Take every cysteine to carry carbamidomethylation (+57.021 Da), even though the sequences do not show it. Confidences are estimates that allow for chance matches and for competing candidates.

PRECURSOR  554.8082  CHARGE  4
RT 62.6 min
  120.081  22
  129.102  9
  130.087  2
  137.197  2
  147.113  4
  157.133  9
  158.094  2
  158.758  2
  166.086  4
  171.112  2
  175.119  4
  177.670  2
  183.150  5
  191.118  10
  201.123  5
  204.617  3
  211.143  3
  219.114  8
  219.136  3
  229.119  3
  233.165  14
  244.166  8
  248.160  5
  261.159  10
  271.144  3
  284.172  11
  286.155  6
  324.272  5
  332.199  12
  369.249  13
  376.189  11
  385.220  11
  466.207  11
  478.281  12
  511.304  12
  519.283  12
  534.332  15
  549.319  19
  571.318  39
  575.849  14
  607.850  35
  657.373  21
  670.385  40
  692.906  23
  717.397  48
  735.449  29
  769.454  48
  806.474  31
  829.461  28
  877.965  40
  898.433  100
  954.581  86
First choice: IAFLDGNTAVM(+15.99)LGKVVSVTHK, 99%
Modifications: oxidation on M11; Calculated monoisotopic mass: 2215.2035 Da; Precursor mass error: +0.1 ppm; Cleavages seen: 12 of 20; Precursor neutral mass: 2215.204 Da
Interpreted peaks: 147.113 is y1, 284.172 is y2, 385.220 is y3, 571.318 is y5, 670.385 is y6, 769.454 is y7, 954.581 is y9, 534.332 is y10^2, 607.850 is y11^2, 657.373 is y12^2, 692.906 is y13^2, 332.199 is b3, 129.102 is y1-H2O, 130.087 is y1-NH3, 575.849 is y11-CH4SO^2, 877.965 is y17-NH3^2, 157.133 is a2, 171.112 is AV internal, 191.118 is AF-CO internal, 201.123 is VT internal, 219.114 is AF internal, 229.119 is LD internal, 233.165 is FL-CO internal, 261.159 is FL internal, 376.189 is FLD internal, 120.081 is Imm-F

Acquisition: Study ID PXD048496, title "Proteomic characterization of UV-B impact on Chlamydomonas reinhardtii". The biological source of the sample is Chlamydomonas reinhardtii. Conditions of this sample: material: cells, membrane-enriched pellet; treatment: UV-B; time: 16 h; medium: High Salt Medium. The digestion used trypsin. Which instrument? Q Exactive HF.